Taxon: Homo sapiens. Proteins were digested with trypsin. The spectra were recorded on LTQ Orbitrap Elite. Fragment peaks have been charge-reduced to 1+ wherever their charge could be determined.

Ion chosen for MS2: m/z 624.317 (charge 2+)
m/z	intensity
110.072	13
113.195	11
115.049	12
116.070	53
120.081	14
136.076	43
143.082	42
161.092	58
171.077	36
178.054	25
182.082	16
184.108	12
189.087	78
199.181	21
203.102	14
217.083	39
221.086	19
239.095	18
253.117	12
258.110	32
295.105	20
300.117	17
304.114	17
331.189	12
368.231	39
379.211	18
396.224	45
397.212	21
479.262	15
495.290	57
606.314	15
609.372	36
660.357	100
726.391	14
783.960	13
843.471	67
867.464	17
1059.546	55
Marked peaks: 368.231 y3, 609.372 y5, 843.471 y7, 1059.546 y9, 189.087 b2, 479.262 y4-17, 171.077 b2-18, 258.110 b3-18, 161.092 a2, 304.114 internal SES, 379.211 internal IQH, 110.072 immonium H, 120.081 immonium F
Proposed sequence: STSESFIQHIV - 0.85; alternatively something unlisted - 0.15
Chemical formula: C55H86N14O19 | Calculated monoisotopic mass: 1246.6194 Da | Intensity explained: 42% | Bonds covered: 4 of 10 | Protein match: Bcl-2-associated transcription factor 1 (BCLAF1, Q9NYF8) | Location: 600-610 | Measured neutral mass: 1246.619 Da | Specificity: one end was not made by the enzyme